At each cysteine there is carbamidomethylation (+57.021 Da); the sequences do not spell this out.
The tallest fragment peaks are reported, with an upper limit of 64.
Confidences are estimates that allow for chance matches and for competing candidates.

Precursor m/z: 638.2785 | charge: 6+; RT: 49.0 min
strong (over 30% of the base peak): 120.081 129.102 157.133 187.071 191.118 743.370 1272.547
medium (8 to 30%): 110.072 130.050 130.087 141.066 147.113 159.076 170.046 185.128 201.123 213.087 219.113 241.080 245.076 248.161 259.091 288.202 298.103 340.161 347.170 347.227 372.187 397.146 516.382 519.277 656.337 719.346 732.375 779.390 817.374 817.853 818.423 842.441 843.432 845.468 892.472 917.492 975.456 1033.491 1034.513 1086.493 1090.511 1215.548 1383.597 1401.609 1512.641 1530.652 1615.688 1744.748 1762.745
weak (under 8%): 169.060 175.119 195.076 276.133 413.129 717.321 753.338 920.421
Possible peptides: {"AFQANTTPHHHHVEENEEGEEEGEDEVSHGDVTK": 0.90}
Chemical formula: C158H230N48O64; Monoisotopic mass: 3823.6218 Da; Precursor error: +1.4 ppm; Matched intensity: 60%; Backbone bonds with an ion: 13 of 33; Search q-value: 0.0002; From protein: Moesin/ezrin/radixin homolog 1 (LOC412799, A0A7M7LRJ2); Protein positions: 467-500
Fragment matches:
* 120.081 = imm(F)
* 191.118 = a2
* 743.370 = y7
* 129.102 = y1-H2O
* 187.071 = internal EG
* 519.277 = y5
* 241.080 = internal EE-H2O
* 147.113 = y1
* 1086.493 = y10
* 656.337 = y6
* 1383.597 = y13-H2O
* 110.072 = imm(H)
* 248.161 = y2
* 219.113 = b2
* 842.441 = y8
* 245.076 = internal ED
* 130.087 = y1-NH3
* 159.076 = internal EG-CO
* 1401.609 = y13
* 259.091 = internal EE
* 347.227 = y3
* 372.187 = y7++
* 397.146 = internal SHGD
* 347.170 = b3
* 1215.548 = y11
* 1512.641 = y14-H2O
* 1530.652 = y14
* 201.123 = internal VT
* 717.321 = b7-NH3
* 276.133 = internal FQ
* 169.060 = internal EG-H2O

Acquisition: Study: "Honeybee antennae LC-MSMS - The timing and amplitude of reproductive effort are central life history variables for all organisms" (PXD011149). Source organism: Apis mellifera. The study asks why honey bees selected for royal jelly production raise far more queens, focusing on sensory differences in nurse bees. Antennal proteomes of nurse bees from unselected Italian bees and royal jelly bees (3 colonies each) were compared by label-free quantification. The sample was digested using trypsin. What were the spectra measured on? Q Exactive.